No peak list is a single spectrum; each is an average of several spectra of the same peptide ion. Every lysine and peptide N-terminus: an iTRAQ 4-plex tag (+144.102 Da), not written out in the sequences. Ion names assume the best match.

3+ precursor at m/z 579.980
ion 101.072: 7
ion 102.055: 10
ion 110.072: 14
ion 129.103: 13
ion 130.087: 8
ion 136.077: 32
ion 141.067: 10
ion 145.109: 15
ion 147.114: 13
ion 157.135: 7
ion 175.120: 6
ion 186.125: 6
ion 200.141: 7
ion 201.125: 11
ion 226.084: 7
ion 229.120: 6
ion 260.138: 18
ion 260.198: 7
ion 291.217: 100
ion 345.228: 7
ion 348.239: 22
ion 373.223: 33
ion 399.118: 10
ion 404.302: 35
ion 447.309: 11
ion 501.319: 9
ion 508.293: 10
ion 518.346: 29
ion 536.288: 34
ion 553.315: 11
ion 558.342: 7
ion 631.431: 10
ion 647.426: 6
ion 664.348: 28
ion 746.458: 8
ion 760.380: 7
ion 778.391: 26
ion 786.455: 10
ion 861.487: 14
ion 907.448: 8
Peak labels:
mz,ion
291.217,y1
404.302,y2
536.288,b3
373.223,b2
136.077,imm Y
518.346,y3
664.348,b4
778.391,b5
260.138,b1
145.109,tag ion
861.487,y6
201.125,int DL-CO
508.293,a3
631.431,y4
501.319,y3-NH3
746.458,y5
760.380,b5-H2O
101.072,imm Q
345.228,a2
229.120,int DL
Leading candidate: DIYQNVDDLNIK
Confidence: confident
Other candidates: none close
Modified residues: only the fixed ones; Elemental formula: C71[13C]6H124N18[15N]2O25; Calculated mass: 1736.9188 Da; Order taken from the database: none

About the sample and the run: Sampled organism(s): Plasmodium falciparum. The peptide ions were fragmented by HCD.